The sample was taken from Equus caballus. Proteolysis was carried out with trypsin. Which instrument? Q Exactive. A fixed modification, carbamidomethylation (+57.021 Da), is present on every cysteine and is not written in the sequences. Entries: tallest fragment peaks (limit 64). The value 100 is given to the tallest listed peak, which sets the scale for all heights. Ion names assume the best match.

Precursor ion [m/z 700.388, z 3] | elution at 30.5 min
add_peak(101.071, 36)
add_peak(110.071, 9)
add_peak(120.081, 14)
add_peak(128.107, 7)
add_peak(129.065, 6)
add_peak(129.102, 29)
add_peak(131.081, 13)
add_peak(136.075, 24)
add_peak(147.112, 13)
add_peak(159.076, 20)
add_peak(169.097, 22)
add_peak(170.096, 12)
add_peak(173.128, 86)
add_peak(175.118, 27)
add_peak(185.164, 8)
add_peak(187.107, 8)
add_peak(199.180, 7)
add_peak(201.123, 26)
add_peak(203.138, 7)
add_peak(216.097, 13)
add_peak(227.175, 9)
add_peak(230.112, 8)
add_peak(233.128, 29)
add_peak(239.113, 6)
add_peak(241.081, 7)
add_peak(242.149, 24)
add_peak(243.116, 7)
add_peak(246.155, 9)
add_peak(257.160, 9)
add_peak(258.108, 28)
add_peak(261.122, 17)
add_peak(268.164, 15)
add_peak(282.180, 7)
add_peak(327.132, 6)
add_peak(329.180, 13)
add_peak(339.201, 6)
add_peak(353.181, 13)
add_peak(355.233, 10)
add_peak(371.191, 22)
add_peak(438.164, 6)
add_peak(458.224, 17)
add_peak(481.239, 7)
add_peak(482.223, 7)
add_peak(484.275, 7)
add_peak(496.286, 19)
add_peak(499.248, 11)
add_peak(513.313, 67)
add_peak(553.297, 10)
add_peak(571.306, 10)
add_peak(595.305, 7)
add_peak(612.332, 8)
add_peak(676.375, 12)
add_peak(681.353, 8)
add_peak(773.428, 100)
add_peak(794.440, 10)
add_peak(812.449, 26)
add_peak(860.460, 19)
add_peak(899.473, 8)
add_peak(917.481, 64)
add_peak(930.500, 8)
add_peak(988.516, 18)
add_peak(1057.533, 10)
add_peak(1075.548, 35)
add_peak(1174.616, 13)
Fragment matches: 175.118 is y1 +R, 246.155 is y2 +A, 513.313 is y5 +PAV, 257.160 is y5^2+, 676.375 is y6 +Y, 773.428 is y7 +P, 860.460 is y8 +S, 917.481 is y9 +G, 988.516 is y10 +A, 1075.548 is y11 +S, 1174.616 is y12 +V, 201.123 is b2 +TV, 329.180 is b3 +Q, 458.224 is b4 +E, 571.306 is b5 +L, 812.449 is b7 +QL, 496.286 is y5-NH3, 899.473 is y9-H2O, 1057.533 is y11-H2O, 553.297 is b5-H2O, 681.353 is b6-H2O, 794.440 is b7-H2O, 173.128 is a2, 129.065 is int AG, 131.081 is int SA-CO, 159.076 is int SA, 169.097 is int PA, 187.107 is int VS, 199.180 is int LL-CO, 216.097 is int SAG, 227.175 is int LL, 230.112 is int QE-CO, 233.128 is int PY-CO, 242.149 is int LQ, 258.108 is int QE, 261.122 is int PY, 268.164 is int PAV, 339.201 is int PAVA, 353.181 is int QEL-H2O, 355.233 is int LQL, 371.191 is int QEL, 484.275 is int ELQL, 499.248 is int QELQ, 101.071 is Imm-Q, 136.075 is Imm-Y
Interpretation: TVQELQLLVSAGSPYPAVAR
Certainty: 0.99
Modifications: none
Elemental formula: C94H155N25O29
Calculated monoisotopic mass: 2098.1423 Da
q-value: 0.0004
Observed mass: 2098.142 Da